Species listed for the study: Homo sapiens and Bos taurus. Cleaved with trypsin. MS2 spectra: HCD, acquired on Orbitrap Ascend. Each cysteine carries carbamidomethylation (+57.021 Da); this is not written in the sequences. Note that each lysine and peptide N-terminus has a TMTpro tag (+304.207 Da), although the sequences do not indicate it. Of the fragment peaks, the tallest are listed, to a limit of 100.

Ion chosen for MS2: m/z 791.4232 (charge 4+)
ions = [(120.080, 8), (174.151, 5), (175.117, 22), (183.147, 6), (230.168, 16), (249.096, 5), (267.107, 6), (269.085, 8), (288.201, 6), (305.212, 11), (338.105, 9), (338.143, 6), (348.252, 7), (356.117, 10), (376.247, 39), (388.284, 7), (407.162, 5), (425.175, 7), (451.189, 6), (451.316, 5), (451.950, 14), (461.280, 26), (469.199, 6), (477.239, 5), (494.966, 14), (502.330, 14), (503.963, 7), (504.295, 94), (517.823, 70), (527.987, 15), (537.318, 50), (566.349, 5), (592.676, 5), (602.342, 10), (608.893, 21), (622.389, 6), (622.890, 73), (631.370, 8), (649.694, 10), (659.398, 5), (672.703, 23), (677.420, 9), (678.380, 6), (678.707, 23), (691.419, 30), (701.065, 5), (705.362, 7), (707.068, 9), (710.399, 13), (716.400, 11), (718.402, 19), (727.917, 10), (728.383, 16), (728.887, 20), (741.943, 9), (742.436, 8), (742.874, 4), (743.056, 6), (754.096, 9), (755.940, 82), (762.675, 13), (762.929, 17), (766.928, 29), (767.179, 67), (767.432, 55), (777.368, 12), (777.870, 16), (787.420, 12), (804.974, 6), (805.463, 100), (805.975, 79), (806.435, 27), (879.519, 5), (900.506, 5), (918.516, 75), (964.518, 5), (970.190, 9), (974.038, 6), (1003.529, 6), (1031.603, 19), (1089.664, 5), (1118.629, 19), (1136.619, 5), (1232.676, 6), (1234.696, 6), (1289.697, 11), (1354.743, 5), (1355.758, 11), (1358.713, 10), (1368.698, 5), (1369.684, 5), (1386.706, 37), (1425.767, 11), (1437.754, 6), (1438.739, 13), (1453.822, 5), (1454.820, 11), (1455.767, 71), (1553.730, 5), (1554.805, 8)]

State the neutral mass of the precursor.
In daltons, 3161.664, from (m/z − 1.00728) × 4.

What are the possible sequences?
APEKPLHEVPS(ph)GNSLLSSETILR
Reliability: firm, 99%

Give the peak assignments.
y1	175.117
internal HE-H2O	249.096
internal HE	267.107
y2	288.201
tag ion	305.212
a1	348.252
b1	376.247
b7(3+)	461.280
internal PLHE	477.239
y4	502.330
b8(3+)	504.295
b4(2+)	517.823
b9(3+)	537.318
b5(2+)	566.349
b3	602.342
b6(2+)	622.890
y5	631.370
internal PEK	659.398
b7(2+)	691.419
y6	718.402
y14-H3PO4(2+)	728.383
y14-H3PO4(2+) M+1	728.887
b8(2+)	755.940
parent-H3PO4(4+)	766.928
parent-H3PO4(4+) M+1	767.179
parent-H3PO4(4+) M+2	767.432
y14(2+)	777.368
y14(2+) M+1	777.870
y7-H2O	787.420
y8-H2O	900.506
y8	918.516
b13-H3PO4(2+)	974.038
y9	1031.603
y10	1118.629
y11	1232.676
y12	1289.697
y13-H3PO4	1358.713
y14-H3PO4	1455.767
y14	1553.730

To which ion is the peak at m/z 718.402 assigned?
The ion y6 gives the peak at m/z 718.402; it corresponds to the last 6 residues (SETILR), charge 1+.

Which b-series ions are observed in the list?
b1, b3, b4, b5, b6, b7, b8 and b9.

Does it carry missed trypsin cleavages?
Missed cleavages: none.